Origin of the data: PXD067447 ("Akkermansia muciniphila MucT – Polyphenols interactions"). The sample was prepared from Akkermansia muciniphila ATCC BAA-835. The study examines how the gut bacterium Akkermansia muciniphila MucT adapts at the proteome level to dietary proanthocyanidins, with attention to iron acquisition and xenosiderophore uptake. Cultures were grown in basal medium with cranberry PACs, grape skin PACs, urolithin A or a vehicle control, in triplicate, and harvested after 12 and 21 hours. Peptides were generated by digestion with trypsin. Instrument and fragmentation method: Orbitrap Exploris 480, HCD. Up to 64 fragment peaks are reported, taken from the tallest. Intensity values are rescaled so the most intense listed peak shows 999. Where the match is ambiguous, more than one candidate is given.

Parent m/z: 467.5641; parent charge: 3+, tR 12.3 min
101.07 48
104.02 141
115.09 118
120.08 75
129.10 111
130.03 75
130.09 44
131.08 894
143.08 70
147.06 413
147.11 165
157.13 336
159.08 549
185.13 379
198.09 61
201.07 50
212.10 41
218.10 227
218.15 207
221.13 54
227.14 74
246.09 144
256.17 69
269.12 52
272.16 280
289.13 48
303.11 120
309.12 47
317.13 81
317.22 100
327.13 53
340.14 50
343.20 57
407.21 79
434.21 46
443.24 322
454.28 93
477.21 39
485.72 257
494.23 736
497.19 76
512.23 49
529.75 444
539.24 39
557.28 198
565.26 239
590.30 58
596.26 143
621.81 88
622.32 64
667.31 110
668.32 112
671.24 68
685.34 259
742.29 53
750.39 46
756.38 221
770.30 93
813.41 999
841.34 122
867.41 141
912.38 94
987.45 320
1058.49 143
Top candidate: SALAAC(+71.04)GAQCHVAK
How sure: 0.90
Modifications: propionamide on C6
Formula: C57H97N19O18S2
Mass error: +0.3 ppm
Explained intensity: 75%
Source protein: Large ribosomal subunit protein uL10 (rplJ, B2UQY4)
Ions assigned:
147.11  y1
218.15  y2
317.22  y3
454.28  y4
557.28  y5
685.34  y6
756.38  y7
813.41  y8
407.21  y8++
987.45  y9
494.23  y9++
1058.49  y10
529.75  y10++
565.26  y11++
621.81  y12++
159.08  b2
272.16  b3
343.20  b4
129.10  y1-H2O
130.09  y1-NH3
668.32  y6-NH3
485.72  y9-NH3++
131.08  a2
115.09  internal AA-CO
143.08  internal AA
157.13  internal AL-CO
185.13  internal AL
218.10  internal AC(+71.04)-CO
246.09  internal AC(+71.04)
256.17  internal ALA
303.11  internal AC(+71.04)G
317.13  internal AAC(+71.04)
340.14  internal CHV
101.07  Imm-Q